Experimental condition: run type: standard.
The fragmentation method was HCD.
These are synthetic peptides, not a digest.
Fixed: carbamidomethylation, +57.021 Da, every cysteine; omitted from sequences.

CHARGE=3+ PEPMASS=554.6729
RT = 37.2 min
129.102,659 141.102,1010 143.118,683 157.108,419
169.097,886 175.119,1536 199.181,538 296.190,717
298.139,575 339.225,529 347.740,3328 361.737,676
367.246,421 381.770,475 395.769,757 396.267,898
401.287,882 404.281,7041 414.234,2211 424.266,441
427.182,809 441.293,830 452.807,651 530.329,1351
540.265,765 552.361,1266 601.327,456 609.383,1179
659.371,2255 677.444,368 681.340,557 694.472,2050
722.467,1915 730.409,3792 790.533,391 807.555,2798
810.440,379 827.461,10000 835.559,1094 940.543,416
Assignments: [(175.119, "y_1"), (401.287, "y_3"), (530.329, "y_4"), (659.371, "y_5"), (730.409, "y_6"), (827.461, "y_7"), (414.234, "y_7 2+"), (940.543, "y_8"), (367.246, "b_3"), (424.266, "b_4"), (552.361, "b_5"), (609.383, "b_6"), (722.467, "b_7"), (361.737, "b_7 2+"), (157.108, "y_1-H2O"), (810.440, "y_7-NH3"), (296.190, "b_6-H2O 2+"), (694.472, "a_7"), (141.102, "internal PA-CO"), (169.097, "internal PA"), (298.139, "internal PAE"), (427.182, "internal PAEE"), (540.265, "internal PAEEL")]
Assignment: RPLGKGLLPAEELIR (near certain)
Formula: C75H132N22O20
Error: -1.2 ppm
Matched intensity: 62%
Order not fixed by the main ion series: R1-L3